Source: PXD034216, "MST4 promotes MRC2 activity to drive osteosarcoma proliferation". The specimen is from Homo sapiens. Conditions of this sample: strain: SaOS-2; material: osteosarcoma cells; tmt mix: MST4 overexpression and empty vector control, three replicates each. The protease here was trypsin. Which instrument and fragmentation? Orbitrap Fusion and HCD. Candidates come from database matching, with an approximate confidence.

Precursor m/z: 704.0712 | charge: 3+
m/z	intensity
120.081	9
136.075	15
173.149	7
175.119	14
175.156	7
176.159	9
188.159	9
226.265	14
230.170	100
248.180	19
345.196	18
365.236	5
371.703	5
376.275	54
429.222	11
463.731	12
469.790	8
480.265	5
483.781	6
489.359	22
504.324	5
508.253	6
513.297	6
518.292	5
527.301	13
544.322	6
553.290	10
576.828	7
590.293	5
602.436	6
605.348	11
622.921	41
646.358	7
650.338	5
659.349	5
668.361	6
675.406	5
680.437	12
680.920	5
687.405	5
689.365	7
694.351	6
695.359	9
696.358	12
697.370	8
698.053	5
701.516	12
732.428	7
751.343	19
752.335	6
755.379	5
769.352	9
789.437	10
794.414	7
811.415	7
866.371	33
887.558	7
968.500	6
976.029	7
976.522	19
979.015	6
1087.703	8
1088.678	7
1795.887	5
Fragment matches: 376.275 (y1 +K(tmt)), 489.359 (y2 +L), 602.436 (y3 +I), 701.516 (y4 +V), 622.921 (y7^2+ +K(tmt)AD), 680.437 (y8^2+ +N(deam)), 345.196 (b1 +(tmt)-D), 508.253 (b2 +Y), 751.343 (b4 +QD), 866.371 (b5 +N(deam)), 811.415 (b10^2+), 480.265 (a2), 136.075 (immonium Y), 230.170 (cleaved tag)
First choice: (tmt)-DYQDN(deam)K(tmt)ADVILK(tmt)
ID confidence: almost certain
Modifications: a TMT 6/10/11-plex tag on the N-terminus, deamidation on N5, a TMT 6/10/11-plex tag on K6 and a TMT 6/10/11-plex tag on K12; Monoisotopic mass: 2109.1926 Da; Mass error: -0.4 ppm; Explained intensity: 47%; Stretches of unproven order: Q3-D4, K6-D8